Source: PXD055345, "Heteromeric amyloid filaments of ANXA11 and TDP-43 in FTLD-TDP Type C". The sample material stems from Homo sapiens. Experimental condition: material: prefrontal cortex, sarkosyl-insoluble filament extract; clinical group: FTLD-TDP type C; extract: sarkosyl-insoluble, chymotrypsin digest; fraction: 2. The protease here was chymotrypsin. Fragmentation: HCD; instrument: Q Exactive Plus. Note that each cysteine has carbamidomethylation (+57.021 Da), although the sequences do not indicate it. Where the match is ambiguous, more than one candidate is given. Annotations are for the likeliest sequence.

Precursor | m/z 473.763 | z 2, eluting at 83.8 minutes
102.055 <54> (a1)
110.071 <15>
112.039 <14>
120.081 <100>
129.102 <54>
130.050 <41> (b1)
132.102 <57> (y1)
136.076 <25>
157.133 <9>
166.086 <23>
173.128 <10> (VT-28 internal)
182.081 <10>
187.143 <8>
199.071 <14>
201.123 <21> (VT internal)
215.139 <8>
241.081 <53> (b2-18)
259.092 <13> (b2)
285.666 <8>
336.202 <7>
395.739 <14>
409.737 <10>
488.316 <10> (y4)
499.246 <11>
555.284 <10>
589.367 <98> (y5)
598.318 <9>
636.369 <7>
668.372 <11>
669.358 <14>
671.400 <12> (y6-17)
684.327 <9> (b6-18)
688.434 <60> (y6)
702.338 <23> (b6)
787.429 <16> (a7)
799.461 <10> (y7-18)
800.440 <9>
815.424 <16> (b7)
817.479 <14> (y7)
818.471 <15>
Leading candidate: [+42.0106]-SEVTRSLL
Probability: 0.98
PTMs: acetylation on the N-terminus
Formula: C40H71N11O15
Calculated monoisotopic mass: 945.5131 Da
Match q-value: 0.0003
From protein: Axin interactor, dorsalization-associated protein (AIDA, Q96BJ3)
Protein positions: 2-9
Measured neutral mass: 945.511 Da
Order taken from the database: R5-S6